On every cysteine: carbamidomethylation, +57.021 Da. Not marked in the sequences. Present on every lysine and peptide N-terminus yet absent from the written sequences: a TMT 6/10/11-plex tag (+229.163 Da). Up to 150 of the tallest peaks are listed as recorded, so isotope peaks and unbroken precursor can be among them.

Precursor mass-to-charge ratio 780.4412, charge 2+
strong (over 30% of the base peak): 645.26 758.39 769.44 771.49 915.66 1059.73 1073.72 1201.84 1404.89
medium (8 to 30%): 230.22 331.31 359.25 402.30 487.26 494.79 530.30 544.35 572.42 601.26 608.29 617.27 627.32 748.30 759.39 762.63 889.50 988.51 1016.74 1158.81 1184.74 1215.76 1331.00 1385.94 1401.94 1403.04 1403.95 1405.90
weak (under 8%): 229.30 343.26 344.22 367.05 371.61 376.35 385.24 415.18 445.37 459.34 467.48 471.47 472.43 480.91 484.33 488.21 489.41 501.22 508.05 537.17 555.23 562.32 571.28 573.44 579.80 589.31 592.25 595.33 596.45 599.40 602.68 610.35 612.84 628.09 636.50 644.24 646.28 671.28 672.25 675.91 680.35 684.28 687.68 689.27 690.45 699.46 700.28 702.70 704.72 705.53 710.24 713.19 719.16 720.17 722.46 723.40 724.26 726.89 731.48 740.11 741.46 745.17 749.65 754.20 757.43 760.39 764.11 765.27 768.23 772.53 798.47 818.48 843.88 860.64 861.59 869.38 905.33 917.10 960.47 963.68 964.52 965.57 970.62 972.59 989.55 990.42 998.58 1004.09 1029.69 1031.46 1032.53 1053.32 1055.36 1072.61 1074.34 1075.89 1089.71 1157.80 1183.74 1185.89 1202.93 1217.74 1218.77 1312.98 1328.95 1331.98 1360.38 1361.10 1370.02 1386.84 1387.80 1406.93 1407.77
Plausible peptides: {"EQGTPFVAVGLGR": 0.99}
Chemical formula: C67[13C]4H115N18[15N]O20
Cleavages seen: 12 of 12
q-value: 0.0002
Source protein: Histidine kinase (PAPYR_3615, A0ABQ8UM18)
Taxon: Paratrimastix pyriformis
Measured neutral mass: 1558.868 Da
Identified fragments: y4 (402.30), y6 (572.42), y8 (818.48), y9 (915.66), y10 (1016.74), y11 (1073.72), y12 (1201.84), y12++ (601.26), b1 (359.25), b2 (487.26), b3 (544.35), b4 (645.26), b6 (889.50), b7 (988.51), b8 (1059.73), b9 (1158.81), b10 (1215.76), b11 (1328.95), b12 (1385.94), y12-H2O (1183.74), y12-NH3 (1184.74), b4-H2O (627.32), b7-H2O (970.62), a1 (331.31), a2 (459.34), a4 (617.27), prec-H2O++ (771.49), b2 isotope (488.21), y6 isotope (573.44), b4 isotope (646.28), b7 isotope (989.55), y12-NH3 isotope (1185.89), y12 isotope (1202.93), b12 isotope (1386.84)

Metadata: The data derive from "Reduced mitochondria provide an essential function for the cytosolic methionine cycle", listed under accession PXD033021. The sample comes from Paratrimastix pyriformis. Differential centrifugation fractions (9 pellets plus cytosol); SP3 trypsin digestion; TMT10plex labelling; pooled and high-pH reversed-phase fractionated into 8 fractions; nanoLC on 50 cm EASY-Spray column, Orbitrap Fusion SPS-MS3. Experimental condition: material: cells; tmt channels: differential centrifugation subcellular fractions (LOPIT). The peptides result from digestion with trypsin. Instrument: Orbitrap Fusion (fragmentation by CID). Fragment tolerance: 0.5 m/z.